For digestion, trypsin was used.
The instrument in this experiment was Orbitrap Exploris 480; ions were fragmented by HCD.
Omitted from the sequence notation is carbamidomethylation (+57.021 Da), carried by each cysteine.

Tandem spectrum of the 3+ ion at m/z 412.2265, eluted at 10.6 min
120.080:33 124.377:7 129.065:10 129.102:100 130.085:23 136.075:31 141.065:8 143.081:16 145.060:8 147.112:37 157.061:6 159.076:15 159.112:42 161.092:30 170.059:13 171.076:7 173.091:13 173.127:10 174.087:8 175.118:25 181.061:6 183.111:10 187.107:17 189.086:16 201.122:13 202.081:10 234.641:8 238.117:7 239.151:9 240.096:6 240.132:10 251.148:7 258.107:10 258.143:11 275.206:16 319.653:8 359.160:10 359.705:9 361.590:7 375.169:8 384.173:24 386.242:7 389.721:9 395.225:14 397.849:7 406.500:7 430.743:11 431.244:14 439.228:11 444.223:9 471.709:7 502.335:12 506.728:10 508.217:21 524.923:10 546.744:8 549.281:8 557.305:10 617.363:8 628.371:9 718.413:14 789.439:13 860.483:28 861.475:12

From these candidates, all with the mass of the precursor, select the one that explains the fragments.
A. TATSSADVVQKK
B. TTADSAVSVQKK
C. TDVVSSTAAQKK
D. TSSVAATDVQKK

D; TSSVAATDVQKK.

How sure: high
Ion assignments: y1-H2O (129.10), y1-NH3 (130.09), y1 (147.11), a2 (161.09), b2-H2O (171.08), b2 (189.09), int(SVA-H2O) (240.13), b3-H2O (258.11), int(SVA) (258.14), y2 (275.21), y6(2+) (359.71), y3-NH3 (386.24), y7(2+) (395.23), y8(2+) (430.74), y4 (502.34), y5 (617.36), y6 (718.41), y7 (789.44), y8 (860.48)